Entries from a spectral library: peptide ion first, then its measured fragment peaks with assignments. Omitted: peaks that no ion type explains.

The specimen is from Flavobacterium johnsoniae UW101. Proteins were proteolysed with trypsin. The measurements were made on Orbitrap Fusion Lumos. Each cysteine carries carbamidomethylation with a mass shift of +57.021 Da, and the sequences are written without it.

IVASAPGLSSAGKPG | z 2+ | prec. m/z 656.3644
[
(171.1123,38) (internal VA)
(173.0916,258) (y2)
(185.1644,736) (a2)
(186.1232,100) (internal GK)
(213.1594,659) (b2)
(257.1603,51) (internal AGK)
(268.1647,57) (internal PGL)
(283.1755,32) (y3-H2O)
(284.1962,188) (b3)
(301.1858,60) (y3)
(329.1810,75) (internal VASA)
(339.2022,36) (internal APGL)
(344.1923,41) (internal SAGK)
(353.2181,239) (b4-H2O)
(355.1976,55) (internal PGLS)
(358.2082,71) (y4)
(371.2283,84) (b4)
(424.2547,55) (b5-H2O)
(429.2454,32) (y5)
(435.7369,155) (y10++)
(442.2295,34) (internal PGLSS)
(513.2655,96) (internal PGLSSA)
(516.2759,80) (y6)
(603.3083,137) (y7)
(698.3810,963) (y8-H2O)
(773.4150,57) (y9)
(870.4647,999) (y10)
(941.5023,134) (y11)
(1028.5325,202) (y12)
(1099.5687,514) (y13)
]
Chance of being right: 99%